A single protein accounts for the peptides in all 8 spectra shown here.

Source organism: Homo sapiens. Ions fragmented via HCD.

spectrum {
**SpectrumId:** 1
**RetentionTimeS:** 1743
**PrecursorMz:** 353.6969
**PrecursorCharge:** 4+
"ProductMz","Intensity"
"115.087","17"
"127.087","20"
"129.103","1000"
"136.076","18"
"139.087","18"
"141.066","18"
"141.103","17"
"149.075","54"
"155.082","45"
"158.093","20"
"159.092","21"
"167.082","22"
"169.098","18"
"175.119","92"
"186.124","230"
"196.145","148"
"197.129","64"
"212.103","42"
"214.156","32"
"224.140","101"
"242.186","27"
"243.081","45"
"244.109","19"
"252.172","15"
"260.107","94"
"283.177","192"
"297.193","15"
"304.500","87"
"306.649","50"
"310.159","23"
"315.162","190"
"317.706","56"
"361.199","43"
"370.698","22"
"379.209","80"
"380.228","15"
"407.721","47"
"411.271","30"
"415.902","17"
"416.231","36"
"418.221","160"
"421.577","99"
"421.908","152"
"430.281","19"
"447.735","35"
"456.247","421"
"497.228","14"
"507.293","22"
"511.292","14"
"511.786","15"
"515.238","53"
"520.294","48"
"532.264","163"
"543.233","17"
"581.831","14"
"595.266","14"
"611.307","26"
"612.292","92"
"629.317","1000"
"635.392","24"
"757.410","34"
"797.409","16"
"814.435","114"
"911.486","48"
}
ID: MQLKPGKPNGWR
P(correct): 99%
What each peak is: y(5) 629.317 | y(8) 2+ 456.247 | internal-GK 186.124 | internal-KPG 283.177 | y(5) 2+ 315.162 | y(4) 532.264 | y(3) 418.221 | y(7) 814.435 | b(2) 260.107 | y(1) 175.119 | y(5)-NH3 612.292 | y(8) 3+ 304.500 | y(6) 2+ 379.209 | y(4)-NH3 515.238 | y(5)-NH3 2+ 306.649 | y(9) 2+ 520.294 | y(8) 911.486 | y(7) 2+ 407.721 | b(2)-NH3 243.081 | internal-PG 155.082 | y(2) 361.199 | internal-PN 212.103 | y(8)-NH3 2+ 447.735 | y(6) 757.410 | internal-KPGK 411.271 | internal-LK 242.186 | y(6)-NH3 2+ 370.698 | imm(W) 159.092 | y(1)-NH3 158.093 | internal-PG-CO 127.087 | internal-GW 244.109 | y(7)-NH3 797.409 | y(9)-NH3 2+ 511.786 | internal-PGKP 380.228

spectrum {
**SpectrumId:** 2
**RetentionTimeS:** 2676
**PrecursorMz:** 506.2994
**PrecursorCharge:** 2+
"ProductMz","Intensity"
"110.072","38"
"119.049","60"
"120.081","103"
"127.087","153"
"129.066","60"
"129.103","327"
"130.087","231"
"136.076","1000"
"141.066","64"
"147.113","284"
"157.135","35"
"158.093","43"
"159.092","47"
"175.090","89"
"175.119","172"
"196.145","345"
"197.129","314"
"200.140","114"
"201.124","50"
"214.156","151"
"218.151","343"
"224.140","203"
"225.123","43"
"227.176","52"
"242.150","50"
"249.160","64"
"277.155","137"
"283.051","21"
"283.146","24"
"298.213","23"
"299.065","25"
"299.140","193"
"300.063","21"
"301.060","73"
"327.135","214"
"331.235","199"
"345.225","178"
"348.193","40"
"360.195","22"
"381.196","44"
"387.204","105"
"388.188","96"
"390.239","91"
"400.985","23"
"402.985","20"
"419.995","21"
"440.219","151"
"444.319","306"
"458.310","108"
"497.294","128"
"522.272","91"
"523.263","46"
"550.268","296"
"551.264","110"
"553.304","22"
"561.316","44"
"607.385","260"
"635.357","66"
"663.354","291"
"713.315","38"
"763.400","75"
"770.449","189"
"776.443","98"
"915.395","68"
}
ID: QLYYLLAK
P(correct): 99%
What each peak is: imm(Y) 136.076 | y(2) 218.151 | y(1)-H2O 129.103 | y(4) 444.319 | b(4)-H2O 550.268 | b(5)-H2O 663.354 | y(1) 147.113 | y(5) 607.385 | y(1)-NH3 130.087 | internal-YY 327.135 | b(2)-H2O 224.140 | y(3) 331.235 | internal-YY-CO 299.140 | y(6) 770.449 | internal-LYY 440.219 | a(2) 214.156 | internal-LY 277.155 | precursor-H2O 2+ 497.294 | y(2)-H2O 200.140 | b(3)-H2O 387.204 | b(6)-H2O 776.443 | b(3)-NH3 388.188 | internal-YLL 390.239 | internal-LY-CO 249.160 | internal-LL 227.176 | y(2)-NH3 201.124 | b(2) 242.150 | b(2)-NH3 225.123 | internal-LLA 298.213 | internal-LYYL 553.304

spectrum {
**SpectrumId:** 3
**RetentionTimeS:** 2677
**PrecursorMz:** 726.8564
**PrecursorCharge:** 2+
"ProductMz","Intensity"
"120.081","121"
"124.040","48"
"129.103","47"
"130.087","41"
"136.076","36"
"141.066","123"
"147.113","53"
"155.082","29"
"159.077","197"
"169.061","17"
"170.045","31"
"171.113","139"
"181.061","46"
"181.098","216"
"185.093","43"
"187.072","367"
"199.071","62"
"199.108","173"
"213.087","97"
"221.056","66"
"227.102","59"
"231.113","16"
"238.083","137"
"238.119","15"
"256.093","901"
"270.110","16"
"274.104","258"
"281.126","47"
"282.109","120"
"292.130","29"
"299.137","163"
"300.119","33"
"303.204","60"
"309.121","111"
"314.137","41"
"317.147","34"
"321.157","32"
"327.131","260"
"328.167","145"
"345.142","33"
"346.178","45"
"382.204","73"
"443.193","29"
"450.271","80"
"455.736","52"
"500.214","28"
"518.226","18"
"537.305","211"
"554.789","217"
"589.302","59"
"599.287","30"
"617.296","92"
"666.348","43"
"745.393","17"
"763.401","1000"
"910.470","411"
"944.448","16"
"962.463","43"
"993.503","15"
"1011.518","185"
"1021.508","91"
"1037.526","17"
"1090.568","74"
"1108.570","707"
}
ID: GESAPTFPESFGVK
P(correct): 99%
What each peak is: y(7) 763.401 | b(3)-H2O 256.093 | y(10) 1108.570 | y(8) 910.470 | b(2) 187.072 | b(4)-H2O 327.131 | b(3) 274.104 | y(10) 2+ 554.789 | internal-PT-H2O 181.098 | y(5) 537.305 | a(2) 159.077 | y(9) 1011.518 | internal-PT 199.108 | internal-PTF-H2O 328.167 | internal-PT-CO 171.113 | imm(F) 120.081 | internal-PESFGV 617.296 | y(4) 450.271 | y(10)-H2O 1090.568 | y(7) 2+ 382.204 | y(3) 303.204 | internal-PE 227.102 | y(1) 147.113 | y(8) 2+ 455.736 | y(1)-H2O 129.103 | internal-PTF 346.178 | y(6) 666.348 | internal-PES 314.137 | y(1)-NH3 130.087 | a(4) 317.147 | b(4) 345.142 | internal-SFG 292.130 | internal-PESFG 518.226 | y(7)-H2O 745.393 | b(2)-H2O 169.061 | y(9)-H2O 993.503

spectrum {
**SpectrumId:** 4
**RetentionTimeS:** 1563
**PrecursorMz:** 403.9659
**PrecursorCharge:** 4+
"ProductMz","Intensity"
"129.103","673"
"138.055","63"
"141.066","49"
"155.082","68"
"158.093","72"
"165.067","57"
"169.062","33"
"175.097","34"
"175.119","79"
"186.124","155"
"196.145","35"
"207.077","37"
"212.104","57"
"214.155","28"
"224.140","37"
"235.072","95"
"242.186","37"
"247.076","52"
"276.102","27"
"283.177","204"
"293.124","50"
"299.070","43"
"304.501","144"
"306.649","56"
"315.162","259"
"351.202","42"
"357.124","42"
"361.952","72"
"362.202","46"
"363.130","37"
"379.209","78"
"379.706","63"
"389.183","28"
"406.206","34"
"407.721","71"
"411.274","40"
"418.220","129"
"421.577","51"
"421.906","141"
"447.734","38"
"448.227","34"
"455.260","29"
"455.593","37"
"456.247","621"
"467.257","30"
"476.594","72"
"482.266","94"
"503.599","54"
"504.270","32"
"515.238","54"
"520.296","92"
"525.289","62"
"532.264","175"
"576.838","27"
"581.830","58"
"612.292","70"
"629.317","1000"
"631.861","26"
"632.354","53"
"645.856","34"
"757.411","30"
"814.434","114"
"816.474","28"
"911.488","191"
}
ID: NAM(ox)QLKPGKPNGWR
P(correct): 99%
What each peak is: y(5) 629.317 | y(8) 2+ 456.247 | y(5) 2+ 315.162 | internal-KPG 283.177 | y(8) 911.488 | y(4) 532.264 | internal-GK 186.124 | y(8) 3+ 304.501 | y(3) 418.220 | y(7) 814.434 | y(9) 2+ 520.296 | y(1) 175.119 | y(6) 2+ 379.209 | y(12) 3+ 476.594 | a(2) 158.093 | y(7) 2+ 407.721 | y(5)-NH3 612.292 | internal-PG 155.082 | internal-PN 212.104 | y(5)-NH3 2+ 306.649 | y(4)-NH3 515.238 | y(11)-NH3 2+ 632.354 | internal-KPGK 411.274 | y(8)-NH3 2+ 447.734 | internal-LK 242.186 | b(2)-NH3 169.062 | y(6) 757.411 | internal-M(ox)QL 389.183 | y(10) 2+ 576.838 | internal-M(ox)Q 276.102

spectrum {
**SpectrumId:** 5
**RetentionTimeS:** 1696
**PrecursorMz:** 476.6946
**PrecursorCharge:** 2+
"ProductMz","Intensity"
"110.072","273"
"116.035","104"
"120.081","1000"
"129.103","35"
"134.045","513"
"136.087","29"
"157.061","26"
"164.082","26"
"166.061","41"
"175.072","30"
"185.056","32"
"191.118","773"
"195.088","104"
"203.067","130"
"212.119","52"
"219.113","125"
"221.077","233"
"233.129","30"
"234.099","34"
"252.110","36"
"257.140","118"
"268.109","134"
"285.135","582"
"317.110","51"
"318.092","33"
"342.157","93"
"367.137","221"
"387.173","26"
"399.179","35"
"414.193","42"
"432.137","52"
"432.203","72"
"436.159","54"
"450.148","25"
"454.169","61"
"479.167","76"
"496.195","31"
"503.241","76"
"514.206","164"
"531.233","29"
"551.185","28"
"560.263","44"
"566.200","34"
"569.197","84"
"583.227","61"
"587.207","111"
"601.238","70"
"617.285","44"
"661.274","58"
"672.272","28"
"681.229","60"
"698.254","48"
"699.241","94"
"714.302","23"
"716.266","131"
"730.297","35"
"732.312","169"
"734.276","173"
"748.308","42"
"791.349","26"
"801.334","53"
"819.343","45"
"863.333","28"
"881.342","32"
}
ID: AFFHGGDSD
P(correct): 99%
What each peak is: imm(F) 120.081 | a(2) 191.118 | internal-FH 285.135 | y(1) 134.045 | imm(H) 110.072 | y(2) 221.077 | internal-HGGD 367.137 | y(7) 734.276 | b(7) 732.312 | y(7)-H2O 716.266 | y(2)-H2O 203.067 | b(2) 219.113 | internal-FH-CO 257.140 | y(6) 587.207 | y(1)-H2O 116.035 | internal-HG 195.088 | internal-FHG 342.157 | y(6)-H2O 569.197 | b(4) 503.241 | internal-FFH 432.203 | b(8)-H2O 801.334 | y(5)-H2O 432.137 | internal-GGDS 317.110 | b(8) 819.343 | b(5) 560.263 | b(6) 617.285 | internal-HGG 252.110 | internal-FHGG 399.179 | y(3)-H2O 318.092 | y(8) 881.342 | y(8)-H2O 863.333 | a(8) 791.349 | y(5) 450.148 | b(7)-H2O 714.302

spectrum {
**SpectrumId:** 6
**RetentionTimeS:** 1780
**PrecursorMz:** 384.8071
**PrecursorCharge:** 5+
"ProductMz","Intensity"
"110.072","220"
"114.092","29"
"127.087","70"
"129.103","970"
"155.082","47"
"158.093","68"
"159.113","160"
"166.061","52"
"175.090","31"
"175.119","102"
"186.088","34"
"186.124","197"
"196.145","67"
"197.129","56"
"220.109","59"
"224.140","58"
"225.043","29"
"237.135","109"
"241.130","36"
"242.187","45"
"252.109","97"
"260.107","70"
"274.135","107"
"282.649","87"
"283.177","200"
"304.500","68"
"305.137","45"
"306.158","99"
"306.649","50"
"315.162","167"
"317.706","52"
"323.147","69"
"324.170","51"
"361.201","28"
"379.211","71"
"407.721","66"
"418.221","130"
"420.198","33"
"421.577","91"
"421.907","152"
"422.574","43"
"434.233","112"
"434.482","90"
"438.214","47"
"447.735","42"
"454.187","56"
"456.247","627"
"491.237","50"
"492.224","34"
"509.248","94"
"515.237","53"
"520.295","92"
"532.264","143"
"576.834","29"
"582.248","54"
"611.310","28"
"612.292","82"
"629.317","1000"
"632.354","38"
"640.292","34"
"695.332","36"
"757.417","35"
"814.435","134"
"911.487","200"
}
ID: SVHNAMQLKPGKPNGWR
P(correct): 99%
What each peak is: y(5) 629.317 | y(8) 2+ 456.247 | imm(H) 110.072 | internal-KPG 283.177 | y(8) 911.487 | internal-GK 186.124 | y(5) 2+ 315.162 | a(2) 159.113 | y(4) 532.264 | y(7) 814.435 | y(3) 418.221 | internal-VH 237.135 | y(1) 175.119 | b(3)-H2O 306.158 | internal-HN 252.109 | b(5) 509.248 | y(9) 2+ 520.295 | y(5)-NH3 612.292 | y(6) 2+ 379.211 | internal-PG-CO 127.087 | internal-MQ 260.107 | internal-HNA 323.147 | y(1)-NH3 158.093 | y(8) 3+ 304.500 | y(7) 2+ 407.721 | internal-HNAM 454.187 | y(4)-NH3 515.237 | b(3) 324.170 | b(5)-H2O 491.237 | y(5)-NH3 2+ 306.649 | internal-PG 155.082 | b(4) 438.214 | internal-LK 242.187 | y(8)-NH3 2+ 447.735 | y(11)-NH3 2+ 632.354 | y(6) 757.417 | b(6) 640.292 | internal-NA 186.088 | b(5)-NH3 492.224 | b(4)-H2O 420.198 | y(10) 2+ 576.834 | y(2) 361.201

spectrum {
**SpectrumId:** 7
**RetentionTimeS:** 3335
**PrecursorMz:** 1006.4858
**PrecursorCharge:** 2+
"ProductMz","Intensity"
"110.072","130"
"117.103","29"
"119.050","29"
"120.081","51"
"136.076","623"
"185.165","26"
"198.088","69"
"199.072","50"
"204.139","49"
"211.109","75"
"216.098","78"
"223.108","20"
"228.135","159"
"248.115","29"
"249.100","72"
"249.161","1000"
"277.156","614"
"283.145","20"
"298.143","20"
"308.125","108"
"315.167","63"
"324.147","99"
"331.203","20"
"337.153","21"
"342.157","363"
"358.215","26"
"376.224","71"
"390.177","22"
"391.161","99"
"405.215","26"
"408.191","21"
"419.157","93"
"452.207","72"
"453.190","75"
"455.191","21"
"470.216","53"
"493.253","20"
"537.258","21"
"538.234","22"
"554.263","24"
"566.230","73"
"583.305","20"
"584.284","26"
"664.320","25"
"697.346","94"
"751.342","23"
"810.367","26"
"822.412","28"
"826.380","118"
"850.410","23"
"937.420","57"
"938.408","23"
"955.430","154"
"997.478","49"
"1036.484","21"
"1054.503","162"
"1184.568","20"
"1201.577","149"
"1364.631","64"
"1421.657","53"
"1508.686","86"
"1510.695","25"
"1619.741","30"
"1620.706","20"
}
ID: YIVQSGYFVEENLQHW
P(correct): 99%
What each peak is: a(2) 249.161 | imm(Y) 136.076 | b(2) 277.156 | y(2) 342.157 | y(8) 1054.503 | internal-VQ 228.135 | y(7) 955.430 | y(9) 1201.577 | imm(H) 110.072 | y(6) 826.380 | internal-SGY 308.125 | y(2)-H2O 324.147 | y(5) 697.346 | y(12) 1508.686 | internal-QS 216.098 | y(3)-NH3 453.190 | y(3)-H2O 452.207 | b(3) 376.224 | internal-QS-H2O 198.088 | y(10) 1364.631 | internal-VQS 315.167 | y(7)-H2O 937.420 | y(11) 1421.657 | y(3) 470.216 | imm(F) 120.081 | precursor-H2O 2+ 997.478 | b(3)-H2O 358.215 | y(13)-NH3 2+ 810.367 | y(7)-NH3 938.408 | y(8)-H2O 1036.484 | internal-SGYF 455.191 | y(4) 583.305 | internal-NLQH 493.253

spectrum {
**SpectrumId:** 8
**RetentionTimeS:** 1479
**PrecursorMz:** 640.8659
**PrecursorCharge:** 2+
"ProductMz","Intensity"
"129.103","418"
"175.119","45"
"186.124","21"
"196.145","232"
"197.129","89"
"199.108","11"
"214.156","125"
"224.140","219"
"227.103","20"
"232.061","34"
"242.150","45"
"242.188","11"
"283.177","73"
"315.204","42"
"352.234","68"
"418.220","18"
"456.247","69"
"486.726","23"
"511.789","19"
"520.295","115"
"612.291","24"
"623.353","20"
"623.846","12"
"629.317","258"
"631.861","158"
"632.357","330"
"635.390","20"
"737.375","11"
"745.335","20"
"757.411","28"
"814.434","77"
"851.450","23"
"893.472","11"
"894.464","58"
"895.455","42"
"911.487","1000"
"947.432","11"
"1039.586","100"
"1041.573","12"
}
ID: QLKPGKPNGWR
P(correct): 99%
What each peak is: y(8) 911.487 | precursor-NH3 2+ 632.357 | y(5) 629.317 | b(2)-H2O 224.140 | precursor-H2O 2+ 631.861 | a(2) 214.156 | y(9) 2+ 520.295 | y(9) 1039.586 | y(7) 814.434 | internal-KPG 283.177 | y(8) 2+ 456.247 | b(3)-H2O 352.234 | y(8)-NH3 894.464 | y(1) 175.119 | b(2) 242.150 | y(6) 757.411 | y(5)-NH3 612.291 | internal-GK 186.124 | b(6)-NH3 635.390 | y(3) 418.220 | internal-LK 242.188

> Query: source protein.
ADP-ribosylhydrolase ARH1 (ADPRH, P54922).

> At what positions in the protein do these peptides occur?
QLYYLLAK (78-85), SVHNAMQLKPGKPNGWR (103-119), NAMQLKPGKPNGWR (106-119), MQLKPGKPNGWR (108-119), QLKPGKPNGWR (109-119), YIVQSGYFVEENLQHW (205-220), GESAPTFPESFGVK (239-252), AFFHGGDSD (296-304).

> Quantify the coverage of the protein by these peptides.
In residues: 64 of 357, or 18%.